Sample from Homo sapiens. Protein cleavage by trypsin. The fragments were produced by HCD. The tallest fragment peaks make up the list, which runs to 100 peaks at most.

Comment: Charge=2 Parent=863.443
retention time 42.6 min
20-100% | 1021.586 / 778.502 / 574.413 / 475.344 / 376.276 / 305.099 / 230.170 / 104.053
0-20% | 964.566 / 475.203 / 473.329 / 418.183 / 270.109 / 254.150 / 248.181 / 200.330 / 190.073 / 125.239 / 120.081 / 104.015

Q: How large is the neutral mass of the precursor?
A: Neutral mass = 2 × (m/z − 1.00728) = 1724.871 Da.

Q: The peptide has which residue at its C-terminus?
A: Lysine (K)

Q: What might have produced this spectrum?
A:
1. [Acetyl]-MMLGTEGGEGFVVK[TMT6plex] (prob. 99%)

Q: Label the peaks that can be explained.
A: 376.276: y1; 475.344: y2; 574.413: y3; 778.502: y5; 964.566: y7; 1021.586: y8; 305.099: b2; 418.183: b3; 475.203: b4; 104.053: imm(M); 120.081: imm(F); 230.170: tag ion